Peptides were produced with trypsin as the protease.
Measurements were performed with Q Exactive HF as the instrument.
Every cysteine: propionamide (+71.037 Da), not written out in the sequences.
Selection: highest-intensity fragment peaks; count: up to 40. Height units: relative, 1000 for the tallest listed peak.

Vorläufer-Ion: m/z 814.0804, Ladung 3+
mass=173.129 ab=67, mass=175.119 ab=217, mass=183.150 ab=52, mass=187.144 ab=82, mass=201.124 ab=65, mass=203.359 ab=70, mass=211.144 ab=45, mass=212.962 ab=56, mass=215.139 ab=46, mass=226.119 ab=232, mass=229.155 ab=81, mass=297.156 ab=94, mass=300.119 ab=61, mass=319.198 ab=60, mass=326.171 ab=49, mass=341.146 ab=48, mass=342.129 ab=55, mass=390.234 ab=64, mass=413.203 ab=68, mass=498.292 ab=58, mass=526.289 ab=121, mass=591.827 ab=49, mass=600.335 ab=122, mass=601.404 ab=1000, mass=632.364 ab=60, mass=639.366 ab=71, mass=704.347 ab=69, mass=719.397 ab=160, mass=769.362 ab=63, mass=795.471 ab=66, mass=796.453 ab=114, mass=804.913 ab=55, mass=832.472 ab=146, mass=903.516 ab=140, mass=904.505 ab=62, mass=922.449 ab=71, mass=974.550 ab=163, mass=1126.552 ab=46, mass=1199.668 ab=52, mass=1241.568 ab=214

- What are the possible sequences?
  LPMFSQFAGFDPQAALSEIATAK, probability 0.99

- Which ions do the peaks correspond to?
  319.198 (y3); 390.234 (y4); 632.364 (y6); 719.397 (y7); 832.472 (y8); 903.516 (y9); 974.550 (y10); 1199.668 (y12); 600.335 (y12^2); 211.144 (b2); 704.347 (b6); 922.449 (b8); 1126.552 (b10); 1241.568 (b11); 201.124 (y2-17); 591.827 (y12-17^2); 183.150 (a2); 297.156 (int PQA); 341.146 (int DPQ)

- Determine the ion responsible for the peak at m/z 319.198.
  m/z 319.198 is due to y3, that is, the last 3 residues (TAK), charge 1+.

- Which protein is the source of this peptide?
  MHC class II DQA2 (BoLA-DQA2, Q30264), residues 72 to 94 (not unique: other genes encoding it, 4).

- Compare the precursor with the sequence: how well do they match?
  The mass error is +2.0 ppm, as the calculated m/z is 814.0788.

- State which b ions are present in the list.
  b2, b6, b8, b10 and b11.